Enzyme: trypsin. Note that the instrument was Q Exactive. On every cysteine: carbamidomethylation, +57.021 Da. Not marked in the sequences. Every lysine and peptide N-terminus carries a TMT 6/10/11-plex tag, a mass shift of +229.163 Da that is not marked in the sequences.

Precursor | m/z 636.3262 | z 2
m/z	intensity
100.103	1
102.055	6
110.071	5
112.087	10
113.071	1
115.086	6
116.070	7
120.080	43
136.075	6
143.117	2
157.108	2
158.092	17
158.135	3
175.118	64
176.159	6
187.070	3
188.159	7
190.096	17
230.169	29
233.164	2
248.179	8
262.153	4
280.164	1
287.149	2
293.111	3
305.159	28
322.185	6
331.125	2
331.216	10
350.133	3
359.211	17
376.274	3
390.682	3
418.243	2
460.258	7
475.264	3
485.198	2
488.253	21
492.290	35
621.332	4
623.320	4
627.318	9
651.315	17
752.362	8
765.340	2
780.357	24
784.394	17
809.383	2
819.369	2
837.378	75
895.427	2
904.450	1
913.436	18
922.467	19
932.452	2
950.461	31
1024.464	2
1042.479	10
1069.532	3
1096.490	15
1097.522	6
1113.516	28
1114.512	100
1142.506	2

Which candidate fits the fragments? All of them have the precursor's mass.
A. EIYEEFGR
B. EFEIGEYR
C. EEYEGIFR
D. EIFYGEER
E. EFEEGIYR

Answer: C

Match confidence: 99%
Identified fragments: imm. E (102.055) | imm. R-NH3 (112.087) | imm. F (120.080) | imm. Y (136.075) | y1-H2O (157.108) | y1-NH3 (158.092) | y1 (175.118) | internal EG (187.070) | tag ion (230.169) | internal EY (293.111) | y2-NH3 (305.159) | y2 (322.185) | a1 (331.216) | internal YEG (350.133) | b1 (359.211) | y3-NH3 (418.243) | a2 (460.258) | y4-NH3 (475.264) | b2 (488.253) | y4 (492.290) | y5 (621.332) | a3 (623.320) | prec-H2O^2 (627.318) | b3 (651.315) | a4 (752.362) | b4 (780.357) | y6 (784.394) | a5 (809.383) | b5-H2O (819.369) | b5 (837.378) | y7-H2O (895.427) | y7 (913.436) | a6 (922.467) | b6-H2O (932.452) | b6 (950.461) | a7 (1069.532) | b7 (1097.522)